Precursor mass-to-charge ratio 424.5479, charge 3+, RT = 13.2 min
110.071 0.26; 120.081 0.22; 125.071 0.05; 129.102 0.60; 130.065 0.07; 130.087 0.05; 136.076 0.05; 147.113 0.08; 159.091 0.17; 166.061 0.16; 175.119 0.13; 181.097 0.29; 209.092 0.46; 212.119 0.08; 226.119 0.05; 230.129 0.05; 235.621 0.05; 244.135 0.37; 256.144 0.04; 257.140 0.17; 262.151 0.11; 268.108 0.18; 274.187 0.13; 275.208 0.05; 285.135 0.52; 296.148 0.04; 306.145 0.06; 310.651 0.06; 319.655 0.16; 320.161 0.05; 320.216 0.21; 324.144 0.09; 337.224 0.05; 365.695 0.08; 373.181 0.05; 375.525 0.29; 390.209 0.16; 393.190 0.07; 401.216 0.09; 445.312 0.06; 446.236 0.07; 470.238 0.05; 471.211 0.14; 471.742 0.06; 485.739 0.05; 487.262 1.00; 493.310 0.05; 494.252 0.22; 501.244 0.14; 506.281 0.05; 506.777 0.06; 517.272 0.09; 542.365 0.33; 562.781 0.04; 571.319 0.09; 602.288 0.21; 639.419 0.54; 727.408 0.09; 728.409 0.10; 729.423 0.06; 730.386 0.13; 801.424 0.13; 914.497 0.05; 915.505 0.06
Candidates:
1. FHWAKDPQSR (confidence 0.99)
PTMs: none
Elemental formula: C58H82N18O15
Monoisotopic mass: 1270.6207 Da
Precursor mass error: +0.9 ppm
Explained intensity: 52%
Observed mass: 1270.622 Da
Order not fixed by the main ion series: none
Matched peaks:
110.071 0.26 (imm H); 120.081 0.22 (imm F); 125.071 0.05 (none); 129.102 0.60 (none); 130.065 0.07 (none); 130.087 0.05 (none); 136.076 0.05 (none); 147.113 0.08 (none); 159.091 0.17 (imm W); 166.061 0.16 (none); 175.119 0.13 (y1); 181.097 0.29 (none); 209.092 0.46 (none); 212.119 0.08 (none); 226.119 0.05 (internal-PQ); 230.129 0.05 (none); 235.621 0.05 (y4-NH3++); 244.135 0.37 (y4++); 256.144 0.04 (none); 257.140 0.17 (a2); 262.151 0.11 (y2); 268.108 0.18 (none); 274.187 0.13 (none); 275.208 0.05 (none); 285.135 0.52 (b2); 296.148 0.04 (internal-HW-CO); 306.145 0.06 (none); 310.651 0.06 (none); 319.655 0.16 (none); 320.161 0.05 (none); 320.216 0.21 (none); 324.144 0.09 (internal-HW); 337.224 0.05 (none); 365.695 0.08 (y6++); 373.181 0.05 (y3-NH3); 375.525 0.29 (y9+++); 390.209 0.16 (y3); 393.190 0.07 (b6++); 401.216 0.09 (y7++); 445.312 0.06 (none); 446.236 0.07 (none); 470.238 0.05 (y4-NH3); 471.211 0.14 (b3); 471.742 0.06 (none); 485.739 0.05 (y8-NH3++); 487.262 1.00 (y4); 493.310 0.05 (none); 494.252 0.22 (y8++); 501.244 0.14 (internal-WAKD); 506.281 0.05 (none); 506.777 0.06 (none); 517.272 0.09 (none); 542.365 0.33 (none); 562.781 0.04 (y9++); 571.319 0.09 (none); 602.288 0.21 (y5); 639.419 0.54 (none); 727.408 0.09 (none); 728.409 0.10 (none); 729.423 0.06 (none); 730.386 0.13 (y6); 801.424 0.13 (y7); 914.497 0.05 (none); 915.505 0.06 (none)

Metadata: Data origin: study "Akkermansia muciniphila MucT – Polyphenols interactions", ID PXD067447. organism=Akkermansia muciniphila ATCC BAA-835. Experimental condition: strain: MucT (ATCC BAA-835); material: cells; medium: basal medium; treatment: vehicle control; time: 12 h. enzyme=trypsin. Measured on Orbitrap Exploris 480 (HCD).